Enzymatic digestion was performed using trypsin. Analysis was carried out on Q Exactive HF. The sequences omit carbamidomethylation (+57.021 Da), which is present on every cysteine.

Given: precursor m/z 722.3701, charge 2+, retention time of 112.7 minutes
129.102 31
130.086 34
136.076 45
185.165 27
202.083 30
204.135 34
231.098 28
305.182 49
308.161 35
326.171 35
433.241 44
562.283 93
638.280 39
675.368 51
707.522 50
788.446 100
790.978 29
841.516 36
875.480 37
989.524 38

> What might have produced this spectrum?
[Gln->pyro-Glu]-QLTENSLLEQTGK
Assignment confidence: 99%

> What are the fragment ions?
129.102  y1-H2O
130.086  y1-NH3
202.083  internal NS
204.135  y2
231.098  internal TE
305.182  y3
308.161  b3-H2O
326.171  b3
433.241  y4
562.283  y5
638.280  b6-H2O
675.368  y6
788.446  y7
875.480  y8
989.524  y9

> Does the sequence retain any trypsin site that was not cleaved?
Zero missed sites.

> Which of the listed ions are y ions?
y2, y3, y4, y5, y6, y7, y8 and y9.

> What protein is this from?
Ketol-acid reductoisomerase (NADP(+)) (ilvC, B9LA88, Nautilia profundicola), residues 307 to 319.